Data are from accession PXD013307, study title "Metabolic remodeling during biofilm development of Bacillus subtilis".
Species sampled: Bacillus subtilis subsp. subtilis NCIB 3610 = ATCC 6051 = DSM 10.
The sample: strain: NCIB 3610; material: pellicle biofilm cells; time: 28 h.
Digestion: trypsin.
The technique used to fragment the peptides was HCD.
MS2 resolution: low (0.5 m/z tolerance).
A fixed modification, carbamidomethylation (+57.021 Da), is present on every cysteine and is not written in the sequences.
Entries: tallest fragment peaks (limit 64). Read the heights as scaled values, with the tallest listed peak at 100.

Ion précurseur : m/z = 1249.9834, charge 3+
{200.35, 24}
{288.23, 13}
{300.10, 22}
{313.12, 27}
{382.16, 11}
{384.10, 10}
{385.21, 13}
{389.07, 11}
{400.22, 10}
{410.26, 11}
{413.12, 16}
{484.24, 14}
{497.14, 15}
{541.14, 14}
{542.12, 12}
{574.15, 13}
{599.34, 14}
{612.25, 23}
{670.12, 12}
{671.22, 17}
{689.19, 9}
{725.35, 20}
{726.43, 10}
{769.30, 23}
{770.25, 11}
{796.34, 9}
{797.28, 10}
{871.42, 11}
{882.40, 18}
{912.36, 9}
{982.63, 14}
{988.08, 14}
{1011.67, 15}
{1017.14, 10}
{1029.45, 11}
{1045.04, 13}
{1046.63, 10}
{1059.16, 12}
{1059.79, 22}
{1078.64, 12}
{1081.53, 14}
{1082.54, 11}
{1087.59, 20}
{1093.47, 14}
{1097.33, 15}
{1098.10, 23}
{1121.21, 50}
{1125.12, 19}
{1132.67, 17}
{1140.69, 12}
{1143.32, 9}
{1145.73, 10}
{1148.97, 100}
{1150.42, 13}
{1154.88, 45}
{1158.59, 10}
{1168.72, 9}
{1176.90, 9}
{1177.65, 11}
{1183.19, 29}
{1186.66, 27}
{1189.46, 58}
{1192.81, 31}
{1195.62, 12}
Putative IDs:
* LAKPSDIADAVLFLVSGQAGHITMHNLCVDGGATLGV, fairly confident
Elemental formula: C164H267N45O51S2
Theoretical neutral mass: 3746.9124 Da
Precursor error: +4.3 ppm
Explained intensity: 22%
Bond coverage: 13 of 36
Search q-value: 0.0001
Precursor neutral mass: 3746.928 Da
Order taken from the database: L1-K3, D9-A10, L12-V15, S16-V29, G31-A33, L35-V37
Peak identities: 288.23 = y3, 313.12 = b3, 389.07 = y4, 410.26 = b4, 497.14 = b5, 574.15 = y7, 612.25 = b6, 671.22 = y8-18 or b13(2+), 689.19 = y8, 725.35 = b7, 726.43 = b7 isotope, 796.34 = b8, 982.63 = b10, 1081.53 = b11, 1082.54 = b11 isotope, 1098.10 = y22(2+), 1177.65 = b12-17